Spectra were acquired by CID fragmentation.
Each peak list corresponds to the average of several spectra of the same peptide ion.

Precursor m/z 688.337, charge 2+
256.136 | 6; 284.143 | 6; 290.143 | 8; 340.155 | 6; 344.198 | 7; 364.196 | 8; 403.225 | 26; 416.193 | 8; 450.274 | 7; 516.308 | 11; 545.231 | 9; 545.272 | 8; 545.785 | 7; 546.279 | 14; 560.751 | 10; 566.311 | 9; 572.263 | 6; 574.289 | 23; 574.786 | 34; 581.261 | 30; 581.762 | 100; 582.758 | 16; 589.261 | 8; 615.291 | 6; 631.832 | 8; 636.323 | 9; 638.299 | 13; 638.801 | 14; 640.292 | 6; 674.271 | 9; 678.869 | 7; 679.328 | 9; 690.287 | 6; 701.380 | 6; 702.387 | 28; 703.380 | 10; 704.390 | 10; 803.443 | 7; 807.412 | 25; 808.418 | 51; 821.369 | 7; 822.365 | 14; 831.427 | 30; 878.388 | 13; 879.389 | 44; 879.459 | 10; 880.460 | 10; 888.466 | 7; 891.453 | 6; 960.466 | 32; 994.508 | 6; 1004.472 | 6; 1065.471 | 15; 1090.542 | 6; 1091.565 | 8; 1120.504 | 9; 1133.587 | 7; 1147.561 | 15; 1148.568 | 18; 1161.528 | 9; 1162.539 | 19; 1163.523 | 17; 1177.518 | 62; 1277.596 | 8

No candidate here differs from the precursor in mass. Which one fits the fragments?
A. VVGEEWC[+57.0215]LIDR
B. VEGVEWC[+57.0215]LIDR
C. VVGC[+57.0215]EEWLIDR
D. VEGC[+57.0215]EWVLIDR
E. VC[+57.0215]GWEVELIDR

Candidate C: VVGC[+57.0215]EEWLIDR. The number of matched b and y ions is 8 for A, 8 for B, 14 for C, 8 for D and 4 for E.

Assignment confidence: very strong, 99%
What each peak is: y9 = 1177.518, y7 = 960.466, y6 = 831.427, y5 = 702.387, y3 = 403.225, y10(2+) = 638.801, y4 = 516.308, y8(2+) = 560.751, y5 M+1 = 703.380, b5 = 545.231, y8 = 1120.504, b6 = 674.271, precursor-18(2+) = 679.328, y9(2+) = 589.261, b4 = 416.193, y2 = 290.143